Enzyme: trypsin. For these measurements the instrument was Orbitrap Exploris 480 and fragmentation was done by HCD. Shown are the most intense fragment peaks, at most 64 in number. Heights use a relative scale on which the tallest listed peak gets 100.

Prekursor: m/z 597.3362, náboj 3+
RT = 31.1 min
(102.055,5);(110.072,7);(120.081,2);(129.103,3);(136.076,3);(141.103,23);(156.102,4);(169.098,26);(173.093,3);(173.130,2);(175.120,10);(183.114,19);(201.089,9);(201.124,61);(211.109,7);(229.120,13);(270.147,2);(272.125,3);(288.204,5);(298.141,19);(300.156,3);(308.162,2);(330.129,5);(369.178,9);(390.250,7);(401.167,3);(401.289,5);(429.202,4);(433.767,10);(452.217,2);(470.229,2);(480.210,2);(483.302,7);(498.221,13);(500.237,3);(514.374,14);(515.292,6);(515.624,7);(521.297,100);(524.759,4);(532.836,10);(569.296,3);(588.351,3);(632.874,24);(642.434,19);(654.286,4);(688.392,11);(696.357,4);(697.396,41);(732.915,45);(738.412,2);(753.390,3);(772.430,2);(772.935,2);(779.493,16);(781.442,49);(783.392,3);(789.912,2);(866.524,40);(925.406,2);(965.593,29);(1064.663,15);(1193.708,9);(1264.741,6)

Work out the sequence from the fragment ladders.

Precursor m/z = 597.3362, charge = 3+, neutral mass = 1788.987 Da.

y-ion ladder, read starting at the C-terminus, from H2O plus a proton (19.018):
y1 175.120: +156.102 = R
y2 288.204: +113.084 = L/I
y3 401.289: +113.085 = L/I
y4 514.374: +113.085 = L/I
y5 642.434: +128.060 = Q
y6 779.493: +137.059 = H
y7 866.524: +87.031 = S
y8 965.593: +99.069 = V
y9 1064.663: +99.070 = V
y10 1193.708: +129.045 = E
y11 1264.741: +71.033 = A
Step from the final y ion to the whole peptide (MH+): 525.25 = an unread stretch

Sequence with mass gaps: {525.25}AEVVSHQLLLR. Any L could be I.

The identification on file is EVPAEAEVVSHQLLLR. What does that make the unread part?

525.25: EVPAE, 525.243 by calculation
Its calculated mass is 1788.973 Da, and the precursor gives 1788.987.

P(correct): 0.99
Peak labels: y14 3+ at 521.297, a2 at 201.124, y14 2+ at 781.442, y13 2+ at 732.915, y12 2+ at 697.396, y7 at 866.524, y8 at 965.593, internal PA at 169.098, y11 2+ at 632.874, internal PA-CO at 141.103, y5 at 642.434, internal PAE at 298.141, y6 at 779.493, y9 at 1064.663, y4 at 514.374, internal PAEAE at 498.221, b2 at 229.120, y12-H2O 2+ at 688.392, y1 at 175.120, y9 2+ at 532.836, y7 2+ at 433.767, y10 at 1193.708, internal PAEA at 369.178, internal AE at 201.089, b2-H2O at 211.109, y6 2+ at 390.250, y8 2+ at 483.302, Imm-H at 110.072, y11 at 1264.741, y3 at 401.289, a1 at 102.055, internal EAE at 330.129, y2 at 288.204, internal EAEV at 429.202, y10-H2O 2+ at 588.351, internal AEAE at 401.167, internal AEV at 300.156, internal AEA at 272.125, internal AE-CO at 173.093, b3-H2O at 308.162, y14-NH3 2+ at 772.935, y14-H2O 2+ at 772.430